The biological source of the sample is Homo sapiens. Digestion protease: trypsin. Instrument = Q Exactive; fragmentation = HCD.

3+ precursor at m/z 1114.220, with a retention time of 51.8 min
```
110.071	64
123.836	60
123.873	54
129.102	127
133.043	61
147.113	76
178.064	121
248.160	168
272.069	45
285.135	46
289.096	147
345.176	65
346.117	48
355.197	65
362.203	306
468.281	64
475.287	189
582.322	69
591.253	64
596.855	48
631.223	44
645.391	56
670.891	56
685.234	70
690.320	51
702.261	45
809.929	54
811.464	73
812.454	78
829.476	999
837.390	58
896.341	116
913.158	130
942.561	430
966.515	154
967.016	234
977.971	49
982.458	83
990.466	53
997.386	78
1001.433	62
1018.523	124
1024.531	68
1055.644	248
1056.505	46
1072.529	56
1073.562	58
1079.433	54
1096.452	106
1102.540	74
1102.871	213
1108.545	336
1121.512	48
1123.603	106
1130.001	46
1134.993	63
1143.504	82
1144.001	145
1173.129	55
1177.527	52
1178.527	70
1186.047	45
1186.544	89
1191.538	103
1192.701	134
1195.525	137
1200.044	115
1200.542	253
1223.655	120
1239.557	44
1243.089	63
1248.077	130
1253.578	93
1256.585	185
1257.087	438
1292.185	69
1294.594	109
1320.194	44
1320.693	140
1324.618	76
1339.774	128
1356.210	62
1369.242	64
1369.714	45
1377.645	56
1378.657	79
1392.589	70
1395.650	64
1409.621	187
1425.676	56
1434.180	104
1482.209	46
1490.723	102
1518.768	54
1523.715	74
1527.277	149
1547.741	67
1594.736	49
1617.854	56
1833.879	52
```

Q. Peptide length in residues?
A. Residue count: 31.

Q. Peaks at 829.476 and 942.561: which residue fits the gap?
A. Spacing 113.085 -> leucine or isoleucine (L/I), residue mass 113.084.

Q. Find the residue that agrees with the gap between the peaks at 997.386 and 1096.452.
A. It works out to 99.066, which fits valine (V) (residue mass 99.068).

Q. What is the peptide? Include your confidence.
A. C(+57.02)QGGNNAGHTVVVDGKEYDFHLLPSGIINTK
Match confidence: high

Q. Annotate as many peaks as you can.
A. 110.071 imm(H), 129.102 y1-H2O, 133.043 a1, 147.113 y1, 248.160 y2, 272.069 b2-NH3, 285.135 int(FH), 289.096 b2, 345.176 y3-NH3, 346.117 b3, 355.197 int(LPSG), 362.203 y3, 468.281 int(PSGII), 475.287 y4, 582.322 int(PSGIIN), 596.855 y11(2+), 631.223 b6, 645.391 y6, 685.234 b7-NH3, 702.261 b7, 811.464 y8-H2O, 812.454 y8-NH3, 829.476 y8, 896.341 b9, 942.561 y9, 966.515 y17(2+), 967.016 y17(2+) 13C, 997.386 b10, 1001.433 b19(2+), 1055.644 y10, 1073.562 y19(2+), 1079.433 b11-NH3, 1096.452 b11, 1108.545 parent-NH3(3+), 1134.993 b21-NH3(2+), 1143.504 b21(2+), 1144.001 b21(2+) 13C, 1191.538 b22-NH3(2+), 1192.701 y11, 1195.525 b12, 1200.044 b22(2+), 1200.542 b22(2+) 13C, 1248.077 b23-NH3(2+), 1256.585 b23(2+), 1257.087 b23(2+) 13C, 1294.594 b13, 1320.194 y24(2+), 1339.774 y12, 1392.589 b14-NH3, 1409.621 b14, 1594.736 b16, 1617.854 y14

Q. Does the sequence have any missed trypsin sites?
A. Yes, 1; the enzyme did not cut after K16.

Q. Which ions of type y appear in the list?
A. y1, y2, y3, y4, y6, y8, y9, y10, y11, y12, y14, y17, y19 and y24.

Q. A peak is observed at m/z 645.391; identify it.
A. m/z 645.391: y6, the last 6 residues (GIINTK), charge 1+.